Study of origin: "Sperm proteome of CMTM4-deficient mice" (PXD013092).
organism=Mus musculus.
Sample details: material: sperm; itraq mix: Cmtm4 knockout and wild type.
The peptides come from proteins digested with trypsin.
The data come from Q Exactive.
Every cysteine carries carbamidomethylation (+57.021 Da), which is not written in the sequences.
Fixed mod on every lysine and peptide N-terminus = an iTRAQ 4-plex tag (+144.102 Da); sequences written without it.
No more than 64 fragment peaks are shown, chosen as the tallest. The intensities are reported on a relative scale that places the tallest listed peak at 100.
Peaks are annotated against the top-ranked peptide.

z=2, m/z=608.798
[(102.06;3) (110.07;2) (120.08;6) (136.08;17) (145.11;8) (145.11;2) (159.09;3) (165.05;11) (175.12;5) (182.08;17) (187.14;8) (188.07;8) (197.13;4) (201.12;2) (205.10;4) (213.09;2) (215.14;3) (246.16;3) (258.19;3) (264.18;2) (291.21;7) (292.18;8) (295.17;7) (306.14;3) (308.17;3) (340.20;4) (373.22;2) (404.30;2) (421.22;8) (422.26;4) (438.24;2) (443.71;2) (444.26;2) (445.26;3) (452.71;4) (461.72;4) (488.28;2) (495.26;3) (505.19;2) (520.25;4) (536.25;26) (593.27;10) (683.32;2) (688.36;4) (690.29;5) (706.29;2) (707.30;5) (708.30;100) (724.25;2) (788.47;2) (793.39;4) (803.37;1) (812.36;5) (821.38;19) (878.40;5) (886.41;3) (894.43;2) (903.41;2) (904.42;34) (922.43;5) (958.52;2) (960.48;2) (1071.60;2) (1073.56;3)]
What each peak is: y1 at 182.08 | y2 at 295.17 | b1 at 292.18 | b2 at 421.22 | b3 at 536.25 | b4 at 593.27 | b5 at 708.30 | b6 at 821.38 | b7 at 922.43 | b5-H2O at 690.29 | b6-H2O at 803.37 | b7-H2O at 904.42 | a1 at 264.18 | a6 at 793.39 | a7 at 894.43 | int LT-CO at 187.14 | int LT-H2O at 197.13 | int LT at 215.14 | immonium E at 102.06 | immonium F at 120.08 | immonium Y at 136.08 | tag ion at 145.11
Possible identities: {"FEDGDLTLY": 0.99}
Mods: only the fixed ones; Formula: C53[13C]3H81N10[15N]O19; Theoretical neutral mass: 1215.5781 Da; Bonds covered: 8 of 8; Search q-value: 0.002; Observed mass: 1215.581 Da; Specificity: one end was not made by the enzyme; Order taken from the database: none